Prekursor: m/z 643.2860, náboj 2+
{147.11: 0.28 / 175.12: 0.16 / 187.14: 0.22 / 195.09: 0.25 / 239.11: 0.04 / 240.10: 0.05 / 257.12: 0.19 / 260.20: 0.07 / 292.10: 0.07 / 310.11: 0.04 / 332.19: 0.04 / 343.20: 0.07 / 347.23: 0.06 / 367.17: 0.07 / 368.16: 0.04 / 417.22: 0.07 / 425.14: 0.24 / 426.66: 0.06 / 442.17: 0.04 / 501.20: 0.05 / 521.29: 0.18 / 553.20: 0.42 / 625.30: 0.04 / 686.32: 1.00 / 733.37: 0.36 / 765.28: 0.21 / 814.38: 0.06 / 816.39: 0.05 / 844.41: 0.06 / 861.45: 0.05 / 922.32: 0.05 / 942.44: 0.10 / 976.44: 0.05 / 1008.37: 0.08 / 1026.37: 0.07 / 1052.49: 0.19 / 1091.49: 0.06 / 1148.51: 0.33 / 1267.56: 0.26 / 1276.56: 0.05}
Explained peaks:
y1 +K	147.11
y2 +L	260.20
y3 +S	347.23
y5 +SS	521.29
y7 +PD	733.37
y9 +DQ	976.44
y10 +D	1091.49
y11 +G	1148.51
b2 +HG	195.09
b3 +D	310.11
b4 +D	425.14
b5 +Q	553.20
b7 +PD	765.28
b8++ +S	426.66
b10 +SS	1026.37
y8-NH3	844.41
b3-H2O	292.10
b9-NH3	922.32
b10-H2O	1008.37
Interpretation: HGDDQPDSSSLK (0.99)
Mods: none
Error: -0.6 ppm
Intensity explained: 51%
Bond coverage: 10 of 11
Taxon: Homo sapiens
Neutral mass: 1284.557 Da
Residues the ladder does not order: P6-D7

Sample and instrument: Sample: Homo sapiens. Sample conditions: strain: HCT116; material: cells; treatment: doxorubicin and biotin; dose: doxorubicin 1 µM; biotin 50 µM; time: 24 h; medium: McCoy's 5A with dialyzed FBS; extract: streptavidin enrichment of biotinylated proteins. Protease used: trypsin. The experiment used Q Exactive as its mass spectrometer. The software merged each recognised isotope cluster into one peak at charge 1.